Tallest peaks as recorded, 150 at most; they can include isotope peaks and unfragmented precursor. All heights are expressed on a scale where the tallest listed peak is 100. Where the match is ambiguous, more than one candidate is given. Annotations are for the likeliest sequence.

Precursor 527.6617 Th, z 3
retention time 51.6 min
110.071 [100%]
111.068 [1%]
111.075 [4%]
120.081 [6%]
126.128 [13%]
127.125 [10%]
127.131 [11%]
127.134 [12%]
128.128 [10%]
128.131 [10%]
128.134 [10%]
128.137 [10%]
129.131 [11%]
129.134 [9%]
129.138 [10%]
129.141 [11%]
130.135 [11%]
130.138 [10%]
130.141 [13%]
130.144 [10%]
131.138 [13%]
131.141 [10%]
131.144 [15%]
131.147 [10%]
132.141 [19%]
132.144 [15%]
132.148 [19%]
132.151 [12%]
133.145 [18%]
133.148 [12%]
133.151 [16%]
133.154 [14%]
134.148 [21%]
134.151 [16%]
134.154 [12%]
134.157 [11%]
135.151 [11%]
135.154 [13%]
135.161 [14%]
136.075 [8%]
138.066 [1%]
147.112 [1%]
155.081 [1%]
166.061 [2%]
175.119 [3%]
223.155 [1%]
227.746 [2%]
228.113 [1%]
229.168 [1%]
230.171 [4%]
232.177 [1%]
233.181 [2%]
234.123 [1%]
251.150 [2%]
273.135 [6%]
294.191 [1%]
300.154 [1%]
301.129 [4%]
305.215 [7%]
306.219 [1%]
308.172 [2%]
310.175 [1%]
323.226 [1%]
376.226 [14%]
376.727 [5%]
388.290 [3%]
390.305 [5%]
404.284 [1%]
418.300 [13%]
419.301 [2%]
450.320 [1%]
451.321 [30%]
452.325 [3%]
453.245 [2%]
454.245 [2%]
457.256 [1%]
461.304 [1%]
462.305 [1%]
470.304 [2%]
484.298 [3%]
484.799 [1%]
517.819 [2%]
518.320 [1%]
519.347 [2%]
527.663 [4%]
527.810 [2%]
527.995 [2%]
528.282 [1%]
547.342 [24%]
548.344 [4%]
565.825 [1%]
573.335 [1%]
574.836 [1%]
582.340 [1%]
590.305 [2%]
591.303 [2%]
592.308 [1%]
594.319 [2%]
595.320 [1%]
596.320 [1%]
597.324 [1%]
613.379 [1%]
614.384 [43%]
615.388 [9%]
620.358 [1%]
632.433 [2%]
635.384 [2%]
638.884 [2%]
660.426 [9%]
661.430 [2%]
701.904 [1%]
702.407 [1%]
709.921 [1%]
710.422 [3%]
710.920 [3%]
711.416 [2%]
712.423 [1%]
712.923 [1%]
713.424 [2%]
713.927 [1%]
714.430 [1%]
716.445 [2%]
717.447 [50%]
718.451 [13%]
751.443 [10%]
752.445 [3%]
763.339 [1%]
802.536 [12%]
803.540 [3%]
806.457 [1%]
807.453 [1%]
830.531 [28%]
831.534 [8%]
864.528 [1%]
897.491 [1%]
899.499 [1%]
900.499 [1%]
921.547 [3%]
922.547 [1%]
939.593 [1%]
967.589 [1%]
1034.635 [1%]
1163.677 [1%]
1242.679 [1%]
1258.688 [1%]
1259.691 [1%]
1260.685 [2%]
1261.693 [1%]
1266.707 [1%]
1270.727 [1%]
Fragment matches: y1 = 451.321, y2 = 614.384, y3 = 751.443, y3^2 = 376.226, y4 = 864.528, y5 = 921.547, y6 = 1034.635, y6^2 = 517.819, y7 = 1163.677, y7^2 = 582.340, b1 = 418.300, b2 = 547.342, b3 = 660.426, b4 = 717.447, b5 = 830.531, b6 = 967.589, b6^2 = 484.298, b7^2 = 565.825, y7-H2O^2 = 573.335, a1 = 390.305, a2 = 519.347, a3 = 632.433, a5 = 802.536, a6 = 939.593, precursor^3 = 527.663, int LH-CO = 223.155, int LH = 251.150, int HY-CO = 273.135, int EIG = 300.154, int HY = 301.129, int GLH = 308.172, immonium H = 110.071, immonium Y = 136.075, cleaved tag = 305.215, reporter ion = 126.128, reporter ion = 127.125, reporter ion = 127.131, reporter ion = 127.134, reporter ion = 128.128, reporter ion = 128.131, reporter ion = 128.134, reporter ion = 128.137, reporter ion = 129.131, reporter ion = 129.134, reporter ion = 129.138, reporter ion = 129.141, reporter ion = 130.135, reporter ion = 130.138, reporter ion = 130.141, reporter ion = 130.144, reporter ion = 131.138, reporter ion = 131.141, reporter ion = 131.144, reporter ion = 131.147, reporter ion = 132.141, reporter ion = 132.144, reporter ion = 132.148, reporter ion = 132.151, reporter ion = 133.145, reporter ion = 133.148, reporter ion = 133.151, reporter ion = 133.154, reporter ion = 134.148, reporter ion = 134.151, reporter ion = 134.154, reporter ion = 134.157, reporter ion = 135.151, reporter ion = 135.154, reporter ion = 135.161, immonium H M+1 = 111.075, cleaved tag M+1 = 306.219, y3^2 M+1 = 376.727, b1 M+1 = 419.301, y1 M+1 = 452.325, b6^2 M+1 = 484.799, y6^2 M+1 = 518.320, precursor^3 M+1 = 527.995, b2 M+1 = 548.344, y2 M+1 = 615.388, b3 M+1 = 661.430, b4 M+1 = 718.451, y3 M+1 = 752.445, a5 M+1 = 803.540, b5 M+1 = 831.534, y5 M+1 = 922.547
Rank 1: (tmtpro)-IEIGLHYK(tmtpro) (confidence 99%)
Modified residues: a TMTpro tag on the N-terminus and a TMTpro tag on K8 | Elemental formula: C62[13C]14H123N13[15N]4O18 | Monoisotopic mass: 1579.9583 Da | Backbone bonds with an ion: 7 of 7 | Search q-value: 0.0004

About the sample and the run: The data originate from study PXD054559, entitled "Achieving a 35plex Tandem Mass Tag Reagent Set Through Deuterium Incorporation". The sample was sourced from Homo sapiens. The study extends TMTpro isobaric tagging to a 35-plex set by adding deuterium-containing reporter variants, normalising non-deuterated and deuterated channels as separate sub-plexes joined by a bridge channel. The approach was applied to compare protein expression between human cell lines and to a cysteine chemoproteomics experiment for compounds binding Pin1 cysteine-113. The peptides come from proteins digested with trypsin. The fragments were produced by HCD.